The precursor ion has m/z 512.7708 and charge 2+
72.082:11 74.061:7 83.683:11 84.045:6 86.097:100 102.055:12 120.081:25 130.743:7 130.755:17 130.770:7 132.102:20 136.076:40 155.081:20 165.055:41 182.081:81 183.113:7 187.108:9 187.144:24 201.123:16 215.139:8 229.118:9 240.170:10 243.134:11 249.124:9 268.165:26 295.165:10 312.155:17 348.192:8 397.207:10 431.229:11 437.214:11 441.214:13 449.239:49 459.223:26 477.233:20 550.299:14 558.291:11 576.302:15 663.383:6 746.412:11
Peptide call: EVTFVPGLY (99%)
Mods: none; Molecular formula: C50H73N9O14; Share of listed intensity explained: 69%; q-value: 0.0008; Observed mass: 1023.527 Da; Residues whose order the peaks leave open: E1-V2, T3-F4, P6-G7
Explained peaks: y1 = 182.081 | y2 = 295.165 | y4 = 449.239 | b2 = 229.118 | b4 = 477.233 | b5 = 576.302 | y4-H2O = 431.229 | b3-H2O = 312.155 | b4-H2O = 459.223 | b5-H2O = 558.291 | a1 = 102.055 | a2 = 201.123 | int. PG = 155.081 | int. TF = 249.124 | int. PGL = 268.165 | int. VTF = 348.192 | imm. V = 72.082 | imm. T = 74.061 | imm. E-H2O = 84.045 | imm. L/I = 86.097 | imm. F = 120.081 | imm. Y = 136.076

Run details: Source species: Homo sapiens. The sample: material: leukemic blasts; clinical group: acute myeloid leukemia; extract: MHC class I peptides. No protease digestion was performed before the peptides were measured. The mass spectrometer used for acquisition was Q Exactive HF.